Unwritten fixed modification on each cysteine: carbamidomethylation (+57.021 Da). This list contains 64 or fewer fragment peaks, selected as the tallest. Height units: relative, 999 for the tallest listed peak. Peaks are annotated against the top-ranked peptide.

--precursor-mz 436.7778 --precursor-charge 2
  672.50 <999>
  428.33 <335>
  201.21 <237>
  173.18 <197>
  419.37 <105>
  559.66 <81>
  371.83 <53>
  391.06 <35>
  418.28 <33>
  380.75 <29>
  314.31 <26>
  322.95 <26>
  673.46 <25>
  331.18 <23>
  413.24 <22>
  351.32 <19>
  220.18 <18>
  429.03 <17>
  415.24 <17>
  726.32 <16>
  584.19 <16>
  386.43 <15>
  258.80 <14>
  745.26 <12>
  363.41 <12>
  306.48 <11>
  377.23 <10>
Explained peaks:
- a2+, 173.18
- b2+, 201.21
- y3+, 331.18
- b4+, 413.24
- y5+, 559.66
- y6+, 672.50
- y6+ isotope, 673.46
Likeliest peptide: TVLVEAIK (prob. 85%); alternatively VTLEGIIK (prob. 10%)
Different peptides fit this precursor.
Elemental formula: C40H73N9O12 | Theoretical neutral mass: 871.5379 Da | Mass error: +3.6 ppm | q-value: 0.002 | Source protein: GMC oxidoreductase (M408DRAFT_18400, A0A0C3AQ23) | Organism: Serendipita vermifera | Measured neutral mass: 871.541 Da

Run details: In terms of species, the sample is from Serendipita vermifera MAFF 305830. Sample conditions: method: 2D LC-MS/MS, LTQ Orbitrap. Digestion of the proteins employed trypsin. Fragment m/z values are accurate only to about 0.5.